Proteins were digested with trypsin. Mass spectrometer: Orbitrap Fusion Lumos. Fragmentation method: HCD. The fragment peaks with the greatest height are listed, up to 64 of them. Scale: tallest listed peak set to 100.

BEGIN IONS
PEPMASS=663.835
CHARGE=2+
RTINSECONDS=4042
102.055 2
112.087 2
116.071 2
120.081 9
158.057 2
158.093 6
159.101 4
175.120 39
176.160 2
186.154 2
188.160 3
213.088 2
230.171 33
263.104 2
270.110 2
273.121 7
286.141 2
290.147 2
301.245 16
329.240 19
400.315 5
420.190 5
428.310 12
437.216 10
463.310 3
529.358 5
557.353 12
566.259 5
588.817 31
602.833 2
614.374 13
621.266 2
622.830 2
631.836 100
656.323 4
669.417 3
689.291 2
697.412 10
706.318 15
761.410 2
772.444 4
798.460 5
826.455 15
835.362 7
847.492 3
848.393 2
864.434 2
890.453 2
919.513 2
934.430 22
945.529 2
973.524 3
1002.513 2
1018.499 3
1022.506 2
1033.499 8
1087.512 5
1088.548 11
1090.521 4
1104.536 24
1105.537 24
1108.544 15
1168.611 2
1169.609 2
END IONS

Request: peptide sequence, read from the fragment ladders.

From precursor m/z 663.835 and charge 2+, the neutral mass comes to 1325.655 Da.

The y series goes from the C-terminus, and its starting value is water plus a proton (19.018):
y1 175.120: +156.102 = R
y2 290.147: +115.027 = D
y3 437.216: +147.069 = F
y4 566.259: +129.043 = tentatively E
Whole peptide (MH+) minus the last y ion: 760.40 = a stretch of undetermined residues

b series, read from the N-terminus, starting from a proton (1.007):
b1 329.240: +328.233 = V with the terminal +229.16
b2 428.310: +99.070 = V
b3 557.353: +129.043 = E
b4 614.374: +57.021 = G
b5 761.410: +147.036 = M(+15.99)
b6 890.453: +129.043 = tentatively E
Last b ion to whole peptide (MH+, less water): 418.20 = a stretch of undetermined residues

Sequence with mass gaps: [TMT6plex]-VVEGM[Oxidation]<gap 129.043>FDR.

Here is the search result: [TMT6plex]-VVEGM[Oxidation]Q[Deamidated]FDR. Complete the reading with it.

129.043: Q[Deamidated], 129.043 by calculation
Peptide mass: 1325.649 Da (calculated).

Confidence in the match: almost certain
Peak annotations:
102.055	E immonium
112.087	R-NH3 immonium
120.081	F immonium
158.093	y1-NH3
175.120	y1
230.171	intact tag
273.121	y2-NH3
286.141	int(VEG)
290.147	y2
301.245	a1
329.240	b1
400.315	a2
420.190	y3-NH3
428.310	b2
437.216	y3
529.358	a3
557.353	b3
566.259	y4
614.374	b4
631.836	prec-CH4SO++
697.412	b5-CH4SO
706.318	y6-CH4SO
761.410	b5
826.455	b6-CH4SO
835.362	y7-CH4SO
890.453	b6
934.430	y8-CH4SO
973.524	b7-CH4SO
1088.548	b8-CH4SO